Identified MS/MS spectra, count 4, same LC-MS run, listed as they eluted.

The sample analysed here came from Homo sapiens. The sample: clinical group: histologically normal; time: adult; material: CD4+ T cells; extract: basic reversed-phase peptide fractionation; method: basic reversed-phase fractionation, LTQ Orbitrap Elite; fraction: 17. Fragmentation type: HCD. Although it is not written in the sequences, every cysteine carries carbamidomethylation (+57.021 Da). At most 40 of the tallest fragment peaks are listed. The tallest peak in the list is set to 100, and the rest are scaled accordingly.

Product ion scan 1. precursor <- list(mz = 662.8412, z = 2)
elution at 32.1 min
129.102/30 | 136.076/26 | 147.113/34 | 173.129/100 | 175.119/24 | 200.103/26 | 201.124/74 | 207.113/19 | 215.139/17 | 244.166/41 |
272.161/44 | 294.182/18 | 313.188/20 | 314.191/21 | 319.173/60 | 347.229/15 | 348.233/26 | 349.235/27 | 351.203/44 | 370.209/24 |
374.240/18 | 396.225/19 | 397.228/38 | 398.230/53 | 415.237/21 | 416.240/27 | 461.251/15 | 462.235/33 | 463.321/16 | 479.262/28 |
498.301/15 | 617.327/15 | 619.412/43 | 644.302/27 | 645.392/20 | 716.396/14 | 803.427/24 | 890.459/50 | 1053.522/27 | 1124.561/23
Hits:
1) SLAYSSVQDVQK - 99%
Elemental formula: C57H93N15O21; Measured neutral mass: 1323.668 Da
Assignments:
ion	m/z
y1-H2O	129.102
Y immonium	136.076
y1	147.113
a2	173.129
b2	201.124
a3	244.166
b3	272.161
y3	374.240
y5	617.327
y6	716.396
y7	803.427
y8	890.459
y9	1053.522
y10	1124.561

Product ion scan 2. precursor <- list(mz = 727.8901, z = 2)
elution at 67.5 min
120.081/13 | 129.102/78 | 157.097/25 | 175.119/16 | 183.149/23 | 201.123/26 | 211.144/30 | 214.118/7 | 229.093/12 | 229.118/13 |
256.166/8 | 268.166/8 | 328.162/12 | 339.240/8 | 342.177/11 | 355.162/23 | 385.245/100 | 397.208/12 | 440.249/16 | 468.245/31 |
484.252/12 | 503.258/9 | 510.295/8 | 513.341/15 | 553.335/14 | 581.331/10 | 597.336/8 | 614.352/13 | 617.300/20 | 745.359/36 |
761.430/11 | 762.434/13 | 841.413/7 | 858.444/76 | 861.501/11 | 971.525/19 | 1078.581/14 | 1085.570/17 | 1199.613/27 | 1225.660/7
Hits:
1) [+43.0058]-LVNNILQNAQER - 99%
Elemental formula: C60H103N21O21; Measured neutral mass: 1453.766 Da
Assignments:
ion	m/z
a1	129.102
b1	157.097
y1	175.119
int. VN	214.118
int. NN	229.093
b2	256.166
int. VNN	328.162
int. NNI	342.177
b4	484.252
y4	503.258
b5	597.336
y5	617.300
y6	745.359
y7-NH3	841.413
y7	858.444
y8	971.525
y9	1085.570
y10	1199.613

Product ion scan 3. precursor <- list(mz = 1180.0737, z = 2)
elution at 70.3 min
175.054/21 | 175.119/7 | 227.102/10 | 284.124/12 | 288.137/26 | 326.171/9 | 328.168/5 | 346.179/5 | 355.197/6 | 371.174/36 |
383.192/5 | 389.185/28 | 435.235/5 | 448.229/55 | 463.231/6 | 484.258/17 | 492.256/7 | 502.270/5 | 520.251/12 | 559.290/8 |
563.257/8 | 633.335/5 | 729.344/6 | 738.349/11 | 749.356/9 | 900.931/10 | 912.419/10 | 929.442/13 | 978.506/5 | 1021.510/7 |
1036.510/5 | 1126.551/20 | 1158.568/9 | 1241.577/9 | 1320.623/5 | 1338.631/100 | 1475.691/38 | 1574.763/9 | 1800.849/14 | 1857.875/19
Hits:
1) [+43.0058]-MLTLGPEVHPDTIYSVDWSR - 99%
Elemental formula: C105H159N27O33S; Measured neutral mass: 2358.133 Da
Assignments:
ion	m/z
b1	175.054
y1	175.119
int. PE	227.102
int. GPE	284.124
b2	288.137
int. PEV	326.171
b3-H2O	371.174
int. GPEV	383.192
b3	389.185
y3	448.229
int. PEVH	463.231
b4-H2O	484.258
b4	502.270
b5	559.290
y4	563.257
y12-H2O++	729.344
y12++	738.349
y6	749.356
y15++	900.931
y7	912.419
y16++	929.442
b9	1021.510
y18++	1036.510
y9	1126.551
y10	1241.577
y11-H2O	1320.623
y11	1338.631
y12	1475.691
y13	1574.763
y15	1800.849
y16	1857.875

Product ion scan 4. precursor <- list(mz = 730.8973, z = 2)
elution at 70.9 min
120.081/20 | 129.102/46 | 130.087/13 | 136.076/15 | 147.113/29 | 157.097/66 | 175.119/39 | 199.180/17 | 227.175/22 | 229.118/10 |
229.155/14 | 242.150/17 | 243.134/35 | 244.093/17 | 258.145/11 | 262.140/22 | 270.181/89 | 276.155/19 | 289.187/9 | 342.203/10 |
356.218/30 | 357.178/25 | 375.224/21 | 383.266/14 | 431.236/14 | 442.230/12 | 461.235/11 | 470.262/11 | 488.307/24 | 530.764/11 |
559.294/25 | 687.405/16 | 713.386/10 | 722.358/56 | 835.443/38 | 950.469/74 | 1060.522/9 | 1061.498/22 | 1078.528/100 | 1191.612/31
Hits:
1) [+43.0058]-LLIQDIYQQQR - 99%
Elemental formula: C64H105N19O20; Measured neutral mass: 1459.780 Da
Assignments:
ion	m/z
a1	129.102
Y immonium	136.076
b1	157.097
y1	175.119
int. LI-CO	199.180
int. LI	227.175
int. DI	229.118
int. IQ	242.150
int. QD	244.093
b2	270.181
int. IQD	357.178
b3	383.266
y3	431.236
int. LIQD	470.262
y8-H2O++	530.764
y4	559.294
y5	722.358
y6	835.443
y7	950.469
y8-H2O	1060.522
y8-NH3	1061.498
y8	1078.528
y9	1191.612